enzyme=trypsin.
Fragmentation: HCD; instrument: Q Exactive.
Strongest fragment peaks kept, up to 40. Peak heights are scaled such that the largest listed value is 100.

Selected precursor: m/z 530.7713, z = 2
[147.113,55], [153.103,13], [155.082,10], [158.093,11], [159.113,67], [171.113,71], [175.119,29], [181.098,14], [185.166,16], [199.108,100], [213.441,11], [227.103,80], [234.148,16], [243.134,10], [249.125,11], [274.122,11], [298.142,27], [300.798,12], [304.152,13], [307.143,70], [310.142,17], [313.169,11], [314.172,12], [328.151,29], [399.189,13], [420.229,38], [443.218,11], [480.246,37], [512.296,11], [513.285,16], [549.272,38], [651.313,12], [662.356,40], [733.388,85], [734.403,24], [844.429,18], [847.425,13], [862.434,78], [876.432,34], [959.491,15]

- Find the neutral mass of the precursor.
  Neutral mass = 2 × (m/z − 1.00728) = 1059.528 Da.

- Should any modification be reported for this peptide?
  Yes, the peptide bears carbamidomethylation on C8.

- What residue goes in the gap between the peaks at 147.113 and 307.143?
  Here the gap is 160.030, a match for cysteine (C) with carbamidomethylation with its residue mass of 160.031.

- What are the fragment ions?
  147.113 [y1 +K], 307.143 [y2 +C(cam)], 420.229 [y3 +L], 549.272 [y4 +E], 662.356 [y5 +I], 733.388 [y6 +A], 862.434 [y7 +E], 959.491 [y8 +P], 480.246 [y8(2+)], 199.108 [b2 +TP], 328.151 [b3 +E], 399.189 [b4 +A], 844.429 [y7-H2O], 181.098 [b2-H2O], 310.142 [b3-H2O], 171.113 [a2], 227.103 [int(PE)], 243.134 [int(IE)], 274.122 [int(LC(cam))], 298.142 [int(PEA)], 314.172 [int(EAI)]

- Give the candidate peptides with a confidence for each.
  TPEAIELC(cam)K, secure

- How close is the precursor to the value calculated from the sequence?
  m/z (calc) = 530.7708; error = +0.9 ppm.

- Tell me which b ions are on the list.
  b2, b3 and b4.